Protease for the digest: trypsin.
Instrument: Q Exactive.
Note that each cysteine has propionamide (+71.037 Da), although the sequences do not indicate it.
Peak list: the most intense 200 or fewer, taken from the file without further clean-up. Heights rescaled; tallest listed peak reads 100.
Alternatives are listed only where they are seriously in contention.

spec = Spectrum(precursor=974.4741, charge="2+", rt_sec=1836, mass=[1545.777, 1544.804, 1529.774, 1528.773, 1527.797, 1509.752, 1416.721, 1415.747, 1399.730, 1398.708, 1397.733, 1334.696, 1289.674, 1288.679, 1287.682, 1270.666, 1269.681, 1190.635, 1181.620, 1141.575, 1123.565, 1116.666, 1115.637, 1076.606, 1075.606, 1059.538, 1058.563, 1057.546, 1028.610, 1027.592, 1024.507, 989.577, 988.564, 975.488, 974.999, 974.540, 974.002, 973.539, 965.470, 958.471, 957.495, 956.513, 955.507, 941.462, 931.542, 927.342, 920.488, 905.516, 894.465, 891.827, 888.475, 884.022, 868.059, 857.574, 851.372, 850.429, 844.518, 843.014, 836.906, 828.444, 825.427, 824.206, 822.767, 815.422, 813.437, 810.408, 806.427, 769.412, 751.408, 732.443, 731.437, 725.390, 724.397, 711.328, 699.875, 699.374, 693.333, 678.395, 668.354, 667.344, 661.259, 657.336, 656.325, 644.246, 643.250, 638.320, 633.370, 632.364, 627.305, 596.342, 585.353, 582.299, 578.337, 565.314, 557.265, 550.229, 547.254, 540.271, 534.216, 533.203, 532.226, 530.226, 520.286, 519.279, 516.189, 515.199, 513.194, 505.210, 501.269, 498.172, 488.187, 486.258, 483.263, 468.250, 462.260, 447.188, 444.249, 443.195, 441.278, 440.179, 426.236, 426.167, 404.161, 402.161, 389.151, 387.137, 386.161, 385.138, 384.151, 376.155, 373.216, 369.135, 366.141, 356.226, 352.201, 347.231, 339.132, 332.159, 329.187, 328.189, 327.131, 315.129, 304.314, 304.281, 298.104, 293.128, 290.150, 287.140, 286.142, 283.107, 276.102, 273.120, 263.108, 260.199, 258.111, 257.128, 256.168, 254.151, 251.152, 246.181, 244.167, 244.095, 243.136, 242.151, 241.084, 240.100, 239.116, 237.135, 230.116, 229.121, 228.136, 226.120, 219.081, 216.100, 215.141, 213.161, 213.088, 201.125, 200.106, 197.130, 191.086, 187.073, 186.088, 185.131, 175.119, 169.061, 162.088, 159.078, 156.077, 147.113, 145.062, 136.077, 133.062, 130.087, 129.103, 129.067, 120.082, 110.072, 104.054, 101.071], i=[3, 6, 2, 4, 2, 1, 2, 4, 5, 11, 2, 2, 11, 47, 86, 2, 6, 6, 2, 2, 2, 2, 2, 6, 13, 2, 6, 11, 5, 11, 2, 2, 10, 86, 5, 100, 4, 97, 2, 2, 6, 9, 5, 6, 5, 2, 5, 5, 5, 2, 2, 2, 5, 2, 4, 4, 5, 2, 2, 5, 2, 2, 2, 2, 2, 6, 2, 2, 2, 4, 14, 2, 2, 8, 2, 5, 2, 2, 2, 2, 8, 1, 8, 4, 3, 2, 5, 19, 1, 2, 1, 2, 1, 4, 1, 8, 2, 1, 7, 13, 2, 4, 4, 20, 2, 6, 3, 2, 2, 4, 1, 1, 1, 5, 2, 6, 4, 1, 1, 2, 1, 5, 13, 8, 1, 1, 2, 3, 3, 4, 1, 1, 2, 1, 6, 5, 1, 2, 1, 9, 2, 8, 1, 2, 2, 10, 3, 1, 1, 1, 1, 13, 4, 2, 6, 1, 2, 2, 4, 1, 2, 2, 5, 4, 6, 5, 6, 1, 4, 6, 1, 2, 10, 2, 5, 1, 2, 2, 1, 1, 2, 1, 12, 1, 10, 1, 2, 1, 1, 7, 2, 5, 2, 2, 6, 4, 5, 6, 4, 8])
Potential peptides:
- MSGQEQPDSGSIVLGDTVK (almost certain, 99%)
PTMs: none; Elemental formula: C80H134N22O32S; Cleavages seen: 17 of 18; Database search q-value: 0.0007; Observed mass: 1946.934 Da; Specificity: one end was not made by the enzyme
Fragment matches: 101.071 = Q immonium, 104.054 = M immonium, 129.103 = y1-H2O, 130.087 = y1-NH3, 145.062 = internal-SG, 147.113 = y1, 186.088 = internal-GQ, 191.086 = a2, 201.125 = internal-SI, 213.088 = internal-PD, 213.161 = internal-IV, 219.081 = b2, 226.120 = internal-QP, 230.116 = internal-QE-CO, 240.100 = internal-QE-H2O, 246.181 = y2, 258.111 = internal-QE, 273.120 = internal-SGQ, 276.102 = b3, 286.142 = internal-LGD, 315.129 = internal-GQE, 347.231 = y3, 387.137 = b4-NH3, 402.161 = internal-SGQE, 404.161 = b4, 444.249 = y4-H2O, 462.260 = y4, 501.269 = y5-H2O, 505.210 = a5, 515.199 = b5-H2O, 519.279 = y5, 520.286 = y5 M+1, 533.203 = b5, 632.364 = y6, 633.370 = y6 M+1, 643.250 = b6-H2O, 644.246 = b6-NH3, 661.259 = b6, 699.374 = y14-H2O²⁺, 699.875 = y14-H2O²⁺ M+1, 731.437 = y7, 732.443 = y7 M+1, 844.518 = y8, 931.542 = y9, 965.470 = precursor-H2O²⁺, 988.564 = y10, 1058.563 = y11-NH3, 1075.606 = y11, 1076.606 = y11 M+1, 1190.635 = y12, 1269.681 = y13-H2O, 1270.666 = y13-NH3, 1287.682 = y13, 1288.679 = y13 M+1, 1289.674 = y13 M+2, 1397.733 = y14-H2O, 1398.708 = y14-NH3, 1415.747 = y14, 1544.804 = y15